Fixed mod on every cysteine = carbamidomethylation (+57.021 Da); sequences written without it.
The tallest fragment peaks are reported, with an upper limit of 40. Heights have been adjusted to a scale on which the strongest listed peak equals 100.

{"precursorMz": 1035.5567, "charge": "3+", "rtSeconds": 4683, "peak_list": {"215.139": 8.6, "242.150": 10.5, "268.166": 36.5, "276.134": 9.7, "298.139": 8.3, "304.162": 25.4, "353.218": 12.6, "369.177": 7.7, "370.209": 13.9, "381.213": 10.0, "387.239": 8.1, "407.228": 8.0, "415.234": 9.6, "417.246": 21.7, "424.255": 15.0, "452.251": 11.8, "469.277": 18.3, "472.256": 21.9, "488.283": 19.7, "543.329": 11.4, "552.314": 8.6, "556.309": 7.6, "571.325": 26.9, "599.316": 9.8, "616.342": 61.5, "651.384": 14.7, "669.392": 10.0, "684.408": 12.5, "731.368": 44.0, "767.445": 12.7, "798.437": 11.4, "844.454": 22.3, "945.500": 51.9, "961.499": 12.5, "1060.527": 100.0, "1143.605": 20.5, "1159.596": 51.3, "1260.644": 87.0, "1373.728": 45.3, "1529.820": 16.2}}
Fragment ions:
304.162  y2+ +ER
417.246  y3+ +I
488.283  y4+ +A
616.342  y5+ +Q
731.368  y6+ +D
844.454  y7+ +I
945.500  y8+ +T
1060.527  y9+ +D
1159.596  y10+ +V
1260.644  y11+ +T
1373.728  y12+ +L
1529.820  y14+ +GV
242.150  b3+ +GLA
370.209  b4+ +Q
469.277  b5+ +V
556.309  b6+ +S
669.392  b7+ +L
798.437  b8+ +E
961.499  b9+ +Y
599.316  y5-NH3+
452.251  b5-NH3+
651.384  b7-H2O+
1143.605  b11-H2O+
215.139  int(LT)
268.166  int(PVA)
276.134  int(AFG)
415.234  int(PVAF)
472.256  int(PVAFG)
571.325  int(PVAFGV)
First choice: GLAQVSLEYSIPVAFGVLTVDTIDQAIER 99%
Mods: none
Chemical formula: C140H226N34O45
Calculated mass: 3103.6441 Da
Intensity explained: 87%
Source protein: 6,7-dimethyl-8-ribityllumazine synthase (ribH, B6EI99)
Species: Aliivibrio salmonicida
Measured neutral mass: 3103.648 Da
Residues the ladder does not order: G1-A3, S10-F15, G16-V17, E28-R29

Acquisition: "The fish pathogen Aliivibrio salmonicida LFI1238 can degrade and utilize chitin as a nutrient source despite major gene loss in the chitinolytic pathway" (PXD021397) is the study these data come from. The sample was prepared from Aliivibrio salmonicida LFI1238. The sample: strain: LFI1238; medium: minimal medium with 1% beta-chitin as sole carbon source; time: mid-exponential phase. The proteins were cleaved with trypsin. For these measurements the instrument was Q Exactive and fragmentation was done by HCD.